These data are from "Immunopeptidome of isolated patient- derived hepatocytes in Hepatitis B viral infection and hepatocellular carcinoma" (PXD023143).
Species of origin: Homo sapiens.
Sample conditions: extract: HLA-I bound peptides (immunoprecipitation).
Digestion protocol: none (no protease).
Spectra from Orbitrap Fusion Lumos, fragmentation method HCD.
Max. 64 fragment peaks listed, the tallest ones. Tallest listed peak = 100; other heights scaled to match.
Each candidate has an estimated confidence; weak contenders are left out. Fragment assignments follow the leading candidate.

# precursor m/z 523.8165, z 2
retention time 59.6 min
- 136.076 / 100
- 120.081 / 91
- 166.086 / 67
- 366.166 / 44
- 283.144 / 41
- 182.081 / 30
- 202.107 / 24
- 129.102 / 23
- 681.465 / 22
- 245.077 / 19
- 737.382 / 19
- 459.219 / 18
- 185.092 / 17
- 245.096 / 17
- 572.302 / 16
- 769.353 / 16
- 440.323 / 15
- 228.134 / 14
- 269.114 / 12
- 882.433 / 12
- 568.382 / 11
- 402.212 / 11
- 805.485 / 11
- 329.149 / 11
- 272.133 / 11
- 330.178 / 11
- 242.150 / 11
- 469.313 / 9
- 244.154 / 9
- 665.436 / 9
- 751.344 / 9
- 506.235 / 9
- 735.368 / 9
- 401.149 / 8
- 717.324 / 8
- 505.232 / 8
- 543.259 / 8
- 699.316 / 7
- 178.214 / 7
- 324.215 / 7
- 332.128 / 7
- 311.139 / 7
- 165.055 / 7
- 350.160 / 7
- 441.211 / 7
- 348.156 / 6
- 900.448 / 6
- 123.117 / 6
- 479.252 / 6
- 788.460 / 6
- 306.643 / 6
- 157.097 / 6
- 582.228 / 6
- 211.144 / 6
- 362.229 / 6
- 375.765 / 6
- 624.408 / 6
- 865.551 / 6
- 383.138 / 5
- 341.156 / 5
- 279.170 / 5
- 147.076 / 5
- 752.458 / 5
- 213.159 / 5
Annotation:
m/z 182.081: y1
m/z 269.114: y2
m/z 366.166: y3
m/z 479.252: y4
m/z 805.485: y7
m/z 242.150: b2
m/z 469.313: b4
m/z 568.382: b5
m/z 681.465: b6
m/z 865.551: b8
m/z 348.156: y3-H2O
m/z 788.460: y7-NH3
m/z 440.323: internal-KVVL
m/z 136.076: imm Y
Likeliest peptide: LQKVVLPSY [high]
Chemical formula: C50H83N11O13
Mass error: +1.2 ppm
Matched intensity: 31%
From protein: Lysosomal-associated transmembrane protein 5 (LAPTM5, Q13571)
Species: Homo sapiens
Precursor neutral mass: 1045.618 Da